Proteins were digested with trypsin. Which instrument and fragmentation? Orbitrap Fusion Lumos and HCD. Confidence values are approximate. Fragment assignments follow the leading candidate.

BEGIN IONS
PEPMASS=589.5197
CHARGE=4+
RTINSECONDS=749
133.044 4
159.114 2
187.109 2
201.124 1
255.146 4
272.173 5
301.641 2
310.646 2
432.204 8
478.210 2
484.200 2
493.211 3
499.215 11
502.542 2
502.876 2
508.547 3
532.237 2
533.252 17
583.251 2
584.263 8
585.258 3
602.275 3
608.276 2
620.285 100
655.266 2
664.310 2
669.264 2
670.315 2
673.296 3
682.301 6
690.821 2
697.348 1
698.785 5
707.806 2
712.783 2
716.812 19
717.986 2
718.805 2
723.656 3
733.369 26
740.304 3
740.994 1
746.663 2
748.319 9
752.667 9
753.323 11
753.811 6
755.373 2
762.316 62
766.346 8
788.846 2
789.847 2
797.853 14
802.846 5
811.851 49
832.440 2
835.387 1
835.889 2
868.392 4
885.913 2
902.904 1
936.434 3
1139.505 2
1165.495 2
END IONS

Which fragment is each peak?
272.173 (y2), 432.204 (y3), 533.252 (y4), 620.285 (y5), 310.646 (y5^2+), 733.369 (y6), 832.440 (y7), 755.373 (y12^2+), 835.387 (y13^2+), 885.913 (y14^2+), 936.434 (y15^2+), 670.315 (y16^3+), 723.656 (y17^3+), 752.667 (y18^3+), 187.109 (b2), 484.200 (b4), 1165.495 (b9), 583.251 (b9^2+), 682.301 (b11^2+), 762.316 (b12^2+), 508.547 (b12^3+), 811.851 (b13^2+), 868.392 (b14^2+), 608.276 (b15^3+), 255.146 (y2-NH3), 602.275 (y5-H2O), 301.641 (y5-H2O^2+), 673.296 (b11-H2O^2+), 802.846 (b13-H2O^2+), 902.904 (b15-H2O^2+), 159.114 (a2), 585.258 (parent-NH3^4+), 201.124 (int IS), 133.044 (immonium C(cam)), 835.889 (y13^2+ M+1)

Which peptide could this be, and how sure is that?
  VSC(cam)HTTC(cam)YRPTC(cam)VISTC(cam)PR (99%)

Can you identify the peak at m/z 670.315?
m/z 670.315 is due to y16^3+, that is, the last 16 residues (HTTCYRPTCVISTCPR), charge 3+.

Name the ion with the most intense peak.
m/z 620.285 is identified as y5, representing the last 5 residues (STCPR), charge 1+.

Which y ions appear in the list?
y2, y3, y4, y5, y6, y7, y12, y13, y14, y15, y16, y17 and y18.